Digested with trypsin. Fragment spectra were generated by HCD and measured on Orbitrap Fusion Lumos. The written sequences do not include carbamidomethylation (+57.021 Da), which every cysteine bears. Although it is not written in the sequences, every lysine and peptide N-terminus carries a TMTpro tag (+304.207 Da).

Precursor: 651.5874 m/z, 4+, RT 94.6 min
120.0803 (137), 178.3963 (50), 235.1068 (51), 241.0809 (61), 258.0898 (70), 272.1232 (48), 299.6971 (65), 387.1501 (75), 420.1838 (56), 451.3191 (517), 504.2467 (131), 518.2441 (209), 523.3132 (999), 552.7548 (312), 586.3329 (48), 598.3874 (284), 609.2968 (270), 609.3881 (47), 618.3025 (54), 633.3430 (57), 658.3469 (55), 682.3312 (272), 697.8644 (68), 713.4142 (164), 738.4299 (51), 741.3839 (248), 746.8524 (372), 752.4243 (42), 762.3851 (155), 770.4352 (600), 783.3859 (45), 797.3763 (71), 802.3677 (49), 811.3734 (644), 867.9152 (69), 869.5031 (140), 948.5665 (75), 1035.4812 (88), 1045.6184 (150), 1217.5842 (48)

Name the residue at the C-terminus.
Lysine, i.e. K.

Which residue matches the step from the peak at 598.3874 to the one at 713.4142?
Gap 115.0268: aspartate (D), residue mass 115.0269.

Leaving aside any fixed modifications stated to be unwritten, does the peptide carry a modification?
The answer is yes: phosphorylation on T4.

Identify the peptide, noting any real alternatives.
ESHT[Phospho]PVSIQEEIVGDFK (very likely) / ES[Phospho]HTPVSIQEEIVGDFK (long shot)

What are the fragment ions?
mz,ion
811.3734,b11++
770.4352,y4+
451.3191,y1+
746.8524,b10++
552.7548,b7-H2O++
598.3874,y2+
682.3312,b9++
609.2968,b8-H2O++
741.3839,b4-H3PO4+
518.2441,b6++
713.4142,y3+
762.3851,b11-H3PO4++
869.5031,y5+
120.0803,imm. F
1035.4812,b6+
387.1501,int QEE
867.9152,b12++
697.8644,b10-H3PO4++
299.6971,y2++
633.3430,b9-H3PO4++
420.1838,b4++
658.3469,b3+
618.3025,b8++
802.3677,b11-H2O++
272.1232,int VGD
1217.5842,b8-H2O+
752.4243,y4-H2O+

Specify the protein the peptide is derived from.
Nucleosome-remodeling factor subunit BPTF (BPTF, Q12830), residues 736 to 752.

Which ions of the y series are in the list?
y1, y2, y3, y4 and y5.

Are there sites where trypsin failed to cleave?
Missed cleavages: none.

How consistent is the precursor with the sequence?
The theoretical value, m/z 651.5867, yields a relative error of +1.1 ppm.